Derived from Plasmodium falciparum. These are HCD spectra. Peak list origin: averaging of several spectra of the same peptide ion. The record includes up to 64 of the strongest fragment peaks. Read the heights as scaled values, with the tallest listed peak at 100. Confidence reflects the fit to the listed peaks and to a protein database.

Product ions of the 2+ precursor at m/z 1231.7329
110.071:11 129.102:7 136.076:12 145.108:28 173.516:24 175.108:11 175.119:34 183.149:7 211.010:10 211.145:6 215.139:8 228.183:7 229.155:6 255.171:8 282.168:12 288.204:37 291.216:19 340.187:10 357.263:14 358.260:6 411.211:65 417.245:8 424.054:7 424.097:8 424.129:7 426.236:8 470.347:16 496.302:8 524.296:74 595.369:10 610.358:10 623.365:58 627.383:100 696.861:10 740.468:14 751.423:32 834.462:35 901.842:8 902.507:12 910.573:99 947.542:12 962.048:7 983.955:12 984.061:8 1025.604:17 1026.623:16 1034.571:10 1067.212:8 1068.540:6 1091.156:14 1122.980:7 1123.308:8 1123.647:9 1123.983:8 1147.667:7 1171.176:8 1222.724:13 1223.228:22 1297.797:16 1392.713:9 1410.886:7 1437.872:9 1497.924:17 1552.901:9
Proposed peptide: [+144.1021]-HEIVQTLSLK[+144.1021]DGLIPLEIR (99%)
Modifications: an iTRAQ 4-plex tag on the N-terminus and an iTRAQ 4-plex tag on K10; Elemental formula: C106[13C]6H192N28[15N]2O31; Calculated monoisotopic mass: 2461.4512 Da; Bond coverage: 15 of 18; Residues the ladder does not order: T6-L7, G12-L13, P15-L16
Ions assigned:
627.383	y5
910.573	y8
524.296	b3
411.211	b2
623.365	b4
288.204	y2
834.462	b6-H2O
175.119	y1
751.423	b5
145.108	whole tag
1223.228	p-NH3²⁺
1025.604	y9
1497.924	y12
1026.623	y17²⁺
1297.797	y10
740.468	y6
1091.156	y18²⁺
1222.724	p-H2O²⁺
947.542	b7-H2O
282.168	b1
110.071	H immonium
610.358	y5-NH3
595.369	a4
340.187	int. PLE
1034.571	b8-H2O
1552.901	b11
1437.872	b10
496.302	a3
215.139	int. TL
417.245	y3
1410.886	y11
1147.667	b9-H2O
183.149	int. IP-CO
211.145	int. IP